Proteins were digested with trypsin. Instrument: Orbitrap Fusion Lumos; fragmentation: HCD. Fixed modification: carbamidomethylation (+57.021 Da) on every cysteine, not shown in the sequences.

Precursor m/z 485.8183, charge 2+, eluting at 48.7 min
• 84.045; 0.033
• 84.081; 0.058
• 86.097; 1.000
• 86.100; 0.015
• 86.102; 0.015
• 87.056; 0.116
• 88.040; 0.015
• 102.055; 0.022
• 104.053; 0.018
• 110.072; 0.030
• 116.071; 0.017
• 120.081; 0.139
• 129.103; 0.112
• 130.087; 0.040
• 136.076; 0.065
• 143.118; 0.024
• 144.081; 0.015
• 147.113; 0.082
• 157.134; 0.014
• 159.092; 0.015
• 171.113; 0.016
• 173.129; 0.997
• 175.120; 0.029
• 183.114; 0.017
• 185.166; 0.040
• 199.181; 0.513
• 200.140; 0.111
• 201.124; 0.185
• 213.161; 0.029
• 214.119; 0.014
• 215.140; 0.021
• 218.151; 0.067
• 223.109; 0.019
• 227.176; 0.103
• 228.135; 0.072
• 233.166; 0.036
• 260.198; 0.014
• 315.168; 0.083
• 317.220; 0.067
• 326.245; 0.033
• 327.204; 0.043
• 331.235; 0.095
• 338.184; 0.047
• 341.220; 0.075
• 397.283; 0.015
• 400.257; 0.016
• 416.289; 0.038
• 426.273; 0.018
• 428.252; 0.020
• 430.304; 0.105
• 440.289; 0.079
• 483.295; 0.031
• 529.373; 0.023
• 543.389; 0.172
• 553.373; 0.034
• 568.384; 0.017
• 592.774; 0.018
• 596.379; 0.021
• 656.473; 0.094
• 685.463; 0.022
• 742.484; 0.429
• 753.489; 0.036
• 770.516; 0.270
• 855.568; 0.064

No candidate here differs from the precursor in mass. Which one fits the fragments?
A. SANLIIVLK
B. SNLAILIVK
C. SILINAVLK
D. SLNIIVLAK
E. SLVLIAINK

Option D, SLNIIVLAK. Counting the matched b and y ions gives 2 for A, 3 for B, 5 for C, 11 for D and 3 for E.

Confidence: 0.99
Annotated peaks: 84.081 [immonium K-NH3], 86.097 [immonium L/I], 87.056 [immonium N], 129.103 [y1-H2O+], 130.087 [y1-NH3+], 147.113 [y1+], 173.129 [a2+], 183.114 [b2-H2O+], 185.166 [int(IV-CO)], 200.140 [y2-H2O+], 201.124 [b2+], 213.161 [int(IV)], 218.151 [y2+], 228.135 [int(LN)], 315.168 [b3+], 326.245 [int(IIV)], 331.235 [y3+], 397.283 [int(IVLA)], 400.257 [a4+], 428.252 [b4+], 430.304 [y4+], 543.389 [y5+], 656.473 [y6+], 753.489 [b7+], 770.516 [y7+]
Looks chimeric with: IIGGVLVGIK [z=2] - 227.176 [b2+], 260.198 [y2+], 317.220 [y3+], 341.220 [b4+], 416.289 [y4+], 440.289 [b5+], 529.373 [y5+], 553.373 [b6+], 685.463 [y7+], 742.484 [y8+], 855.568 [y9+]